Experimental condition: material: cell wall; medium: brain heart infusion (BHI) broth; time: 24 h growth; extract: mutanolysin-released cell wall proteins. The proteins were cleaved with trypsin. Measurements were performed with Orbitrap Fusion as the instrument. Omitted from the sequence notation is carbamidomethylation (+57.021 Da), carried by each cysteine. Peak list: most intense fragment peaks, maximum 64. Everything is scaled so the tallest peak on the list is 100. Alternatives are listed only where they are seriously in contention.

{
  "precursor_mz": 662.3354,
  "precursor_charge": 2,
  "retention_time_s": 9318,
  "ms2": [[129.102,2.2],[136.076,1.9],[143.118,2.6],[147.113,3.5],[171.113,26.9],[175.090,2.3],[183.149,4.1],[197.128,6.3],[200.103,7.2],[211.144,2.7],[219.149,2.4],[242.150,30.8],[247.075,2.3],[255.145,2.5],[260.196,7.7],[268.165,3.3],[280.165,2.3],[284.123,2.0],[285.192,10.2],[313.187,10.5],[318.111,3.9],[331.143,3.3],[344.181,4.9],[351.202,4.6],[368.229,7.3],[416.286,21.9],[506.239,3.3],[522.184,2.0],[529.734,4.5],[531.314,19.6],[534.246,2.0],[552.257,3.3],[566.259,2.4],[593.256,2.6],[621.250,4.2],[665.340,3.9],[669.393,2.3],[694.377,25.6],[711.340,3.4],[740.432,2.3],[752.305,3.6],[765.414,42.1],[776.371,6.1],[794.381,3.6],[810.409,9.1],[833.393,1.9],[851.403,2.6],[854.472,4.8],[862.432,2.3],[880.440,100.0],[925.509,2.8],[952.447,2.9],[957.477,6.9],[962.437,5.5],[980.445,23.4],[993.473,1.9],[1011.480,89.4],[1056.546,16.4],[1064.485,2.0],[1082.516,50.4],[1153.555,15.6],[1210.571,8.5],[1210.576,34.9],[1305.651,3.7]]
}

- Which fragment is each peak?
  129.10 (y1-H2O), 136.08 (imm Y), 143.12 (a2), 147.11 (y1), 171.11 (b2), 200.10 (int GAA), 242.15 (b3), 247.08 (int MD), 260.20 (y2), 285.19 (a4), 313.19 (b4), 318.11 (int AMD), 331.14 (int GAAM), 416.29 (y4), 506.24 (y9²⁺), 531.31 (y5), 694.38 (y6), 765.41 (y7), 862.43 (y8-H2O), 880.44 (y8), 993.47 (y9-H2O), 1011.48 (y9), 1082.52 (y10), 1153.56 (y11), 1210.58 (y12)

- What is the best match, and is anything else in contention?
  LGAAMDAYN[Deamidated]GVLK, 99%